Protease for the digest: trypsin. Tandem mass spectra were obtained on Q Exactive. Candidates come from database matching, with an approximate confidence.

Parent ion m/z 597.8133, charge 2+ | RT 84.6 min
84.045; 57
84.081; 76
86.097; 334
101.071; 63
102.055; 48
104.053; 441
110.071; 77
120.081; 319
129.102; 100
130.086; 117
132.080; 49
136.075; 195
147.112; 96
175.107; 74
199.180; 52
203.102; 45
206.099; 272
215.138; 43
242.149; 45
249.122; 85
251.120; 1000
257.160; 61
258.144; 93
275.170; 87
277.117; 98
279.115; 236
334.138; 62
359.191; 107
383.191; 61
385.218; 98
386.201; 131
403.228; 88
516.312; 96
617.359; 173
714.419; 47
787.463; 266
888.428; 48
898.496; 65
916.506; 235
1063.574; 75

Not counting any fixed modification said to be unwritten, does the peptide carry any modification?
The answer is no.

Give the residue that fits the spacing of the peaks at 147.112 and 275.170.
Spacing 128.058 -> glutamine (Q), residue mass 128.059.

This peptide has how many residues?
The peptide is 10 residues long.

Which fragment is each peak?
{"y1 +K": 147.11, "y2 +Q": 275.17, "y3 +Q": 403.23, "y4 +L": 516.31, "y5 +T": 617.36, "y7 +GL": 787.46, "y8 +E": 916.51, "y9 +F": 1063.57, "b2 +MF": 279.12, "y1-H2O": 129.10, "y1-NH3": 130.09, "y2-H2O": 257.16, "y2-NH3": 258.14, "y3-H2O": 385.22, "y3-NH3": 386.20, "y8-H2O": 898.50, "a2": 251.12, "int. LT": 215.14, "int. LQ": 242.15, "int. FE-CO": 249.12, "int. FE": 277.12, "int. FEG": 334.14, "Imm-E-H2O": 84.05, "Imm-K-NH3": 84.08, "Imm-L/I": 86.10, "Imm-Q": 101.07, "Imm-E": 102.06, "Imm-M": 104.05, "Imm-F": 120.08}

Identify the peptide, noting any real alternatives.
MFEGLTLQQK [high, 99%]

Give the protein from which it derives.
Glutathione S-transferase (Q6USB8), residues 89 to 98.

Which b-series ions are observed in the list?
b2.

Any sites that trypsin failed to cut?
None were missed.

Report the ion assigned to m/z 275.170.
m/z 275.170 is due to y2, that is, the last 2 residues (QK), charge 1+.